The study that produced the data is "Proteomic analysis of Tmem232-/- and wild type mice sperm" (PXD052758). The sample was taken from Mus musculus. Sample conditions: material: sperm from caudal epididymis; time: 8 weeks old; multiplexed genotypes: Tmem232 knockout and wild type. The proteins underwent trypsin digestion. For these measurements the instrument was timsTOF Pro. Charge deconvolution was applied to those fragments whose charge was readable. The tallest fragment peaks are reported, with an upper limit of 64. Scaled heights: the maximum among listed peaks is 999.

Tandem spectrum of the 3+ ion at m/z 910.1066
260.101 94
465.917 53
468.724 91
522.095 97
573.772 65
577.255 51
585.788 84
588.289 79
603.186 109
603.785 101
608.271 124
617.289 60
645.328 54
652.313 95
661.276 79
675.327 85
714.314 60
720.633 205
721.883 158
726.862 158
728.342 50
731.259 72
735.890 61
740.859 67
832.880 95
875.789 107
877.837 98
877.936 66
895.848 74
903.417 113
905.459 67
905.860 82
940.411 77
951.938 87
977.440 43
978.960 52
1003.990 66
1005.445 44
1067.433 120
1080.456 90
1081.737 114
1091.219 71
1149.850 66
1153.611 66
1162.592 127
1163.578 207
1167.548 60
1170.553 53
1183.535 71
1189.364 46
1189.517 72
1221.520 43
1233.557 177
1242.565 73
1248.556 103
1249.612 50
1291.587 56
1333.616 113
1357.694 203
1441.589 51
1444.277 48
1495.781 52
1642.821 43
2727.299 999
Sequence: YGGLHFSDQVEVFSPPGSDRASFTK
Confidence: high, 90%
Chemical formula: C123H178N32O39 | Precursor mass error: +1.9 ppm | Explained intensity: 15% | Bonds covered: 7 of 24 | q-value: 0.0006 | Protein match: Collagen alpha-2(VI) chain (Col6a2, Q02788) | Location: 111-135 | Neutral mass: 2727.298 Da | Order not shown by the fragments: Y1-F6, S7-Q9, V10-E11, V12-F13, P15-S22, F23-T24
Fragment annotation: 1162.592 y11, 1249.612 y12, 1495.781 y14, 675.327 b6, 1005.445 b9, 1233.557 b11, 617.289 b11²⁺, 1167.548 b22²⁺, 1291.587 b24²⁺, 260.101 b3-H2O, 608.271 b11-H2O²⁺